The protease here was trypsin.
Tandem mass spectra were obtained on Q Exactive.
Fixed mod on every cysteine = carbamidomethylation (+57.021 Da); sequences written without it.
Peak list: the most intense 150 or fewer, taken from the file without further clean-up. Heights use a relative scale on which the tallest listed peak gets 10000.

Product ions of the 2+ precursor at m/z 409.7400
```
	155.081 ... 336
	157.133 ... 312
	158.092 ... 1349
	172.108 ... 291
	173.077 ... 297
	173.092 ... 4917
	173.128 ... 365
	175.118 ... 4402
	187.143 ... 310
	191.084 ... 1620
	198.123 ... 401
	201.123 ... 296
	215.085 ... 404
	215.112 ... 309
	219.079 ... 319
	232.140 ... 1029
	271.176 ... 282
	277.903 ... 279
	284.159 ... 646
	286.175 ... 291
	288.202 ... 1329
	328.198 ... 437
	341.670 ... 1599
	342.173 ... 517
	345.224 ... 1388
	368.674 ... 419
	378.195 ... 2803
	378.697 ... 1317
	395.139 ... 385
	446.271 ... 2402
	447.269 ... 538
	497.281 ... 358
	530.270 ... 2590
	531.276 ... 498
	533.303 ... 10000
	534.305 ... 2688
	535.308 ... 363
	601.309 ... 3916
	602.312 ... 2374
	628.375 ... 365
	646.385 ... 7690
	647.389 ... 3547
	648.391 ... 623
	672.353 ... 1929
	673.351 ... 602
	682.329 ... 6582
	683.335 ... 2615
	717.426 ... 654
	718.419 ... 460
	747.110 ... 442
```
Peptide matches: {"TALSTIGR": "high"}
PTMs: none; Chemical formula: C34H63N11O12; Mass error: -0.4 ppm; Matched intensity: 54%; Measured neutral mass: 817.465 Da; Stretches of unproven order: none
What each peak is:
* 155.081 = b(2)-H2O+
* 158.092 = y(1)-NH3+
* 173.092 = b(2)+
* 173.128 = internal-LS-CO
* 175.118 = y(1)+
* 201.123 = internal-LS
* 215.112 = y(2)-NH3+
* 232.140 = y(2)+
* 286.175 = b(3)+
* 328.198 = y(3)-NH3+
* 345.224 = y(3)+
* 446.271 = y(4)+
* 533.303 = y(5)+
* 534.305 = y(5)+ isotope
* 535.308 = y(5)+ 2nd isotope
* 628.375 = y(6)-H2O+
* 646.385 = y(6)+
* 647.389 = y(6)+ isotope
* 648.391 = y(6)+ 2nd isotope
* 717.426 = y(7)+